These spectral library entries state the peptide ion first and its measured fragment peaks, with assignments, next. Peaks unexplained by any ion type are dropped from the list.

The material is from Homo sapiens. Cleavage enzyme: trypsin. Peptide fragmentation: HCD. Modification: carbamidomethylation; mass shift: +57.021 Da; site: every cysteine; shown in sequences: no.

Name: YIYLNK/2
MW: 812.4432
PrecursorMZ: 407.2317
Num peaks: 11
129.103 43 y1-H2O
130.087 12 y1-NH3
136.077 100 imm Y
147.114 23 y1
244.131 9 y2-NH3
249.161 82 a2
261.157 38 y2
277.156 17 b2
374.242 13 y3
537.307 57 y4
650.390 11 y5
Posterior probability: 90%
Could also be: YIYINK (confidence 5%)

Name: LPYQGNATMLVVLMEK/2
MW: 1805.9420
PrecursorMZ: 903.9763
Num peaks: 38
129.102 16 y1-H2O
136.076 49 imm Y
147.112 29 y1
183.149 53 a2
211.144 71 b2
233.128 49 internal PY-CO
258.144 35 y2-H2O
261.123 39 internal PY
276.155 45 y2
292.129 25 internal YQ
374.208 36 b3
389.181 70 y3-H2O
407.195 80 y3
502.265 37 b4
520.280 84 y4
619.348 62 y5
644.338 21 y12-H2O^2
718.416 31 y6
831.501 21 y7
838.927 17 y15-NH3^2
847.436 74 y15^2
847.936 100 y15^2 M+1
895.471 18 precursor-NH3^2
962.546 22 y8
976.453 31 b9
1063.587 50 y9
1089.537 28 b10
1134.626 31 y10
1188.604 28 b11
1248.665 20 y11
1287.677 23 b12
1288.675 27 b12 M+1
1305.691 93 y12
1416.732 17 y13-NH3
1433.749 31 y13
1434.751 36 y13 M+1
1596.811 28 y14
1597.818 32 y14 M+1
Posterior probability: 99%